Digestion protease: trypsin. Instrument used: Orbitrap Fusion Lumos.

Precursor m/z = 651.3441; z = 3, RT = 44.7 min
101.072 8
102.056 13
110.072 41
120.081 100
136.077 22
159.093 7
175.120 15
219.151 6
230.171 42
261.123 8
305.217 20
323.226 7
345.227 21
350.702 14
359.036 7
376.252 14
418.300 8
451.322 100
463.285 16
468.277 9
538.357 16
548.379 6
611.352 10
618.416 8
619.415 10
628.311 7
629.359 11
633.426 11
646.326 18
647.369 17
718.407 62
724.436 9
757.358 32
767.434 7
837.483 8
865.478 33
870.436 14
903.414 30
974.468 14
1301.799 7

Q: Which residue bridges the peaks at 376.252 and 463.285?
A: Gap 87.033: serine (S), residue mass 87.032.

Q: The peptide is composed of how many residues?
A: It has 17 residues.

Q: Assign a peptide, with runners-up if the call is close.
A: [+304.2071]-ASPSAFLAGAEGEDLGR
Confidence in the match: very high, 99%
Runners-up: none found

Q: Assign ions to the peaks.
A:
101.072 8 ?
102.056 13 imm(E)
110.072 41 ?
120.081 100 imm(F)
136.077 22 ?
159.093 7 ?
175.120 15 y1
219.151 6 ?
230.171 42 ?
261.123 8 ?
305.217 20 tag ion
323.226 7 ?
345.227 21 y3
350.702 14 ?
359.036 7 ?
376.252 14 b1
418.300 8 ?
451.322 100 ?
463.285 16 b2
468.277 9 ?
538.357 16 ?
548.379 6 ?
611.352 10 ?
618.416 8 ?
619.415 10 ?
628.311 7 y6-H2O
629.359 11 b4-H2O
633.426 11 ?
646.326 18 y6
647.369 17 b4
718.407 62 b5
724.436 9 ?
757.358 32 y7-H2O
767.434 7 ?
837.483 8 a6
865.478 33 b6
870.436 14 ?
903.414 30 y9
974.468 14 y10
1301.799 7 ?

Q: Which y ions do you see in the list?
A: y1, y3, y6, y9 and y10.

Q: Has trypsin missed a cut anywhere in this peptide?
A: None were missed.

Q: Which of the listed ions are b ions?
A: b1, b2, b4, b5 and b6.

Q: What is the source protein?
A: AP-5 complex subunit beta-1 (Ap5b1, Q3TAP4), residues 18 to 34.